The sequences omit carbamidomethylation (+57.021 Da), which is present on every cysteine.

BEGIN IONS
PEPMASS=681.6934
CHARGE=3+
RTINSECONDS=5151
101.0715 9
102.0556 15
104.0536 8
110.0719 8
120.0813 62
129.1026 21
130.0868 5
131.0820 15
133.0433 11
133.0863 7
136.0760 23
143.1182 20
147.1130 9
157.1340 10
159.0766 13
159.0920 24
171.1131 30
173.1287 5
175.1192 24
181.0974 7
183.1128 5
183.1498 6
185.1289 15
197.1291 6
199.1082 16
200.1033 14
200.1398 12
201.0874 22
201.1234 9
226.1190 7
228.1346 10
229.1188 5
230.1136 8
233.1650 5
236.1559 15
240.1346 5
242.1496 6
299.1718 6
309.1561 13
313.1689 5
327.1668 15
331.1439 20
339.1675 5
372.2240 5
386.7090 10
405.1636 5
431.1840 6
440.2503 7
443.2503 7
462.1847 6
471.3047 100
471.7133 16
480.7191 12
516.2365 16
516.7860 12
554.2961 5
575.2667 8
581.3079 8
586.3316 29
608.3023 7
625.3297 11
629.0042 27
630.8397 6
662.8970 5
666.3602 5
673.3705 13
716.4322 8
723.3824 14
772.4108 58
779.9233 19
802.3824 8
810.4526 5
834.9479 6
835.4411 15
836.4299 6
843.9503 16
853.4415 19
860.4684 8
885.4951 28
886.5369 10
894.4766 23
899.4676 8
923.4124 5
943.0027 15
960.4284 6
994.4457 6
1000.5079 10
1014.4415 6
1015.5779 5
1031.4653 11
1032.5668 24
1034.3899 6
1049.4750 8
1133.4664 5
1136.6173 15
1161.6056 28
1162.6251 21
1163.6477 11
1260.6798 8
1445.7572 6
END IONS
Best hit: ASPTQLNAVEFLWDPAKR, probability 0.99
Elemental formula: C93H143N25O27
Theoretical neutral mass: 2042.0585 Da
Mass error: -0.1 ppm
Explained intensity: 62%
Backbone bonds with an ion: 14 of 17
Source protein: Transcription factor CP2-like protein 1 (TFCP2L1, Q9NZI6)
Position in protein: 145-162
Organism: Homo sapiens
Residues whose order the peaks leave open: A1-S2, P15-K17
Explained peaks:
101.0715 → Imm-Q
102.0556 → Imm-E
120.0813 → Imm-F
131.0820 → a2
143.1182 → int AV-CO
159.0766 → b2
159.0920 → Imm-W
171.1131 → int AV
175.1192 → y1
181.0974 → int PT-H2O
199.1082 → int PT
200.1398 → int AK
201.1234 → int VE-CO
228.1346 → a3
229.1188 → int VE
230.1136 → int TQ
236.1559 → y4 2+
242.1496 → int QL
299.1718 → int LNA
309.1561 → int PTQ-H2O
327.1668 → int PTQ
339.1675 → b4-H2O
386.7090 → y6 2+
440.2503 → int PTQL
443.2503 → y7 2+
471.3047 → y4
516.7860 → y8 2+
554.2961 → int PTQLN
581.3079 → y9 2+
586.3316 → y5
625.3297 → int PTQLNA
629.0042 → y16 3+
630.8397 → y10 2+
666.3602 → y11 2+
723.3824 → y12 2+
772.4108 → y6
779.9233 → y13 2+
834.9479 → y14-H2O 2+
835.4411 → y14-NH3 2+
843.9503 → y14 2+
885.4951 → y7
894.4766 → y15 2+
943.0027 → y16 2+
1032.5668 → y8
1161.6056 → y9
1260.6798 → y10
1445.7572 → y12

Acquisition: Origin (species): Homo sapiens. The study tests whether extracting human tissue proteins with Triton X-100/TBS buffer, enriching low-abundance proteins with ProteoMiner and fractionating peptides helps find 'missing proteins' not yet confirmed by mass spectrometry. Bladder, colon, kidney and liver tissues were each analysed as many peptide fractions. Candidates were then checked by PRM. Recorded for this sample: material: kidney tissue; method: LC-MS/MS, Q Exactive HF. Proteolysis: trypsin. Ions fragmented via HCD.